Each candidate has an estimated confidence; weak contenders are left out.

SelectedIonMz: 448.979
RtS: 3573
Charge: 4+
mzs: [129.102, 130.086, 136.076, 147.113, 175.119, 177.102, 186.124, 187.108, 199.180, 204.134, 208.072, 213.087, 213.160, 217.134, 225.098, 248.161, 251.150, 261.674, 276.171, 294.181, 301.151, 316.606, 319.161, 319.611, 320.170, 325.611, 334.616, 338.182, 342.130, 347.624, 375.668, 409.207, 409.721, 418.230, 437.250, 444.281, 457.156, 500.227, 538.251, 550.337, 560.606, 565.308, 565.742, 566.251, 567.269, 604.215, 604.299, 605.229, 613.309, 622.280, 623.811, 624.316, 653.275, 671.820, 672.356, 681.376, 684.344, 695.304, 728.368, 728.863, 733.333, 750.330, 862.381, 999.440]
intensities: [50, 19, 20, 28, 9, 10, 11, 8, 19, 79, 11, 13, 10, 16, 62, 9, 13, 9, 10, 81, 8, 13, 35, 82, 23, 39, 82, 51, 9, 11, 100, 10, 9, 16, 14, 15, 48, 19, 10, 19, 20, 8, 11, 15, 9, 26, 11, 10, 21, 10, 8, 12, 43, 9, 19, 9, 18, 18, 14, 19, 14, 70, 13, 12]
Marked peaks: y(2) = 204.134; b(3) = 338.182; y(1)-H2O = 129.102; y(3) = 319.161; y(1) = 147.113; b(3)-H2O = 320.170; y(15)³⁺ = 560.606; b(5) = 550.337; y(9)²⁺ = 500.227; b(13)-H2O²⁺ = 728.863; y(1)-NH3 = 130.086; y(4) = 418.230; b(4)-H2O²⁺ = 217.134; y(7) = 733.333; y(13)²⁺ = 728.368; int(SHLV) = 437.250; y(8) = 862.381; y(9) = 999.440; b(11)²⁺ 13C = 624.316; y(10)²⁺ = 565.742; y(2)-H2O = 186.124; y(6) = 604.299; y(11)²⁺ = 622.280; y(12)²⁺ = 671.820; y(2)-NH3 = 187.108; y(3)-H2O = 301.151; b(11)²⁺ = 623.811
Candidates: {"ISHLVIMHEEGEVDGK": "99%"}
Mods: none | Theoretical neutral mass: 1791.8825 Da | Matched intensity: 36% | Bond coverage: 14 of 15 | Protein match: Vinculin (VCL, P18206) | Residues: 20-35

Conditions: The sample derives from Homo sapiens. Sample details: material: peripheral blood mononuclear cell nuclear extract; treatment: none (nuclear proteome); extract: nuclear extract, FASP digest; method: label-free, SAX fractionation; fraction: SAX pH 5. Fragment ions were generated by HCD.